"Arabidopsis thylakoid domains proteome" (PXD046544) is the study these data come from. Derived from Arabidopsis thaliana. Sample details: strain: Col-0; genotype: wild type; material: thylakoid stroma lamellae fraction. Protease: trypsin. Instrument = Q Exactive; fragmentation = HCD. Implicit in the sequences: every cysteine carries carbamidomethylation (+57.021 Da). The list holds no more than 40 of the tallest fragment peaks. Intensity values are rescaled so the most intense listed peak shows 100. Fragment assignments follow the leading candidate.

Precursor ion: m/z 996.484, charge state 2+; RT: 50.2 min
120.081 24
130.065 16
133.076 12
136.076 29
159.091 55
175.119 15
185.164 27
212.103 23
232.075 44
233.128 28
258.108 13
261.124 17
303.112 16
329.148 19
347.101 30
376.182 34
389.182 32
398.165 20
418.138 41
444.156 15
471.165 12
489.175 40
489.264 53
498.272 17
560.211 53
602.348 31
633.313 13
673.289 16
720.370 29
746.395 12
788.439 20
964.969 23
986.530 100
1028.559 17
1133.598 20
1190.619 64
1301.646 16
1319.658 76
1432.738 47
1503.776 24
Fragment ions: [(120.081, "imm F"), (159.091, "imm W"), (232.075, "b(2)"), (258.108, "int. ADA"), (303.112, "b(3)"), (347.101, "int. CAD"), (376.182, "y(3)"), (418.138, "b(4)"), (471.165, "b(5)-H2O"), (489.175, "b(5)"), (489.264, "y(4)"), (498.272, "int. PTWI"), (560.211, "b(6)"), (602.348, "y(5)"), (673.289, "b(7)"), (788.439, "y(6)"), (986.530, "y(8)"), (1133.598, "y(9)"), (1190.619, "y(10)"), (1301.646, "y(11)-H2O"), (1319.658, "y(11)"), (1432.738, "y(12)"), (1503.776, "y(13)")]
Top candidate: ACADAAIEGFPTWIINDK
Confidence: high
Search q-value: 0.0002
Observed mass: 1990.953 Da